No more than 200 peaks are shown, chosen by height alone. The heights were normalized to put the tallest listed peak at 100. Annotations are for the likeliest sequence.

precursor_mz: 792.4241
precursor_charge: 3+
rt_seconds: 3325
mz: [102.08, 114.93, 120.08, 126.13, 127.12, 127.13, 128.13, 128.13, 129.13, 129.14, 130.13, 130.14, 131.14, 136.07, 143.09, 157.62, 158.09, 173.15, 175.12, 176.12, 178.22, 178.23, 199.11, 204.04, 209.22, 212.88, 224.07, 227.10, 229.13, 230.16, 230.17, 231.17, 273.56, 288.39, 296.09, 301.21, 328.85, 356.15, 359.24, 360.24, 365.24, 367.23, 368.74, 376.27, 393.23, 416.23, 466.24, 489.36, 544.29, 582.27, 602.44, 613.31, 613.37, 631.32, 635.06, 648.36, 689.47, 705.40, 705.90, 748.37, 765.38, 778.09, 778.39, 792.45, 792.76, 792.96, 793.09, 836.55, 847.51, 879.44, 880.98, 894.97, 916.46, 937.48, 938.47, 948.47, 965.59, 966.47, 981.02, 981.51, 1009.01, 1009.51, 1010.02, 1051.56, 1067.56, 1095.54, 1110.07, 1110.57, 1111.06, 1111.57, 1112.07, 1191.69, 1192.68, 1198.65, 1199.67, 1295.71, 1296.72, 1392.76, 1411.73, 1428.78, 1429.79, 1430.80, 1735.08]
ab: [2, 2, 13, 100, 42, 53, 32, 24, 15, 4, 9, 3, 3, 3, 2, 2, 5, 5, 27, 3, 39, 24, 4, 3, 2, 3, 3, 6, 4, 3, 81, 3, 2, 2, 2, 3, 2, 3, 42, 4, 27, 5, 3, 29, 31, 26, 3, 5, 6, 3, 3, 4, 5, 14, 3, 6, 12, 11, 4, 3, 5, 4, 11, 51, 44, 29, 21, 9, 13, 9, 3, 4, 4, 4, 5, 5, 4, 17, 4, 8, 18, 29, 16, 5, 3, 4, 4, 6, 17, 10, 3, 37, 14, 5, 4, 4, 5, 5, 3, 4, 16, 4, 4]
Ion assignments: y1 = 175.12, y3 = 359.24, y7 = 847.51, y12 2+ = 705.40, b1 = 301.21, b2 = 416.23, b3 = 544.29, b4 = 631.32, b5 = 778.39, b6 = 879.44, b7 = 966.47, b16 2+ = 1009.01, y1-NH3 = 158.09, y2-NH3 = 229.13, y10-NH3 = 1198.65, y11-NH3 = 1295.71, y11-NH3 2+ = 648.36, y12-NH3 = 1392.76, b4-H2O = 613.31, b7-H2O = 948.47, a7 = 938.47, internal PPRD = 466.24, immonium F = 120.08, tag ion = 230.17, tag reporter = 126.13, tag reporter = 127.12, tag reporter = 127.13, tag reporter = 128.13, tag reporter = 128.13, tag reporter = 129.13, tag reporter = 129.14, tag reporter = 130.13, tag reporter = 130.14, tag reporter = 131.14, y1 isotope = 176.12, tag ion isotope = 231.17, y3 isotope = 360.24, y12 2+ isotope = 705.90, b16 2+ isotope = 1009.51, b16 2+ 2nd isotope = 1010.02, y11-NH3 isotope = 1296.72
Interpretation: [+229.1629]-ADQSFTSPPPRDFLLDIAR
Estimated probability: 0.99
Precursor mass error: +0.9 ppm; Bonds covered: 10 of 18; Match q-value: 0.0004

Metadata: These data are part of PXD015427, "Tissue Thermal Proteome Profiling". Source species: Rattus norvegicus. Digest: trypsin. Fragmentation by HCD; spectra measured on Q Exactive.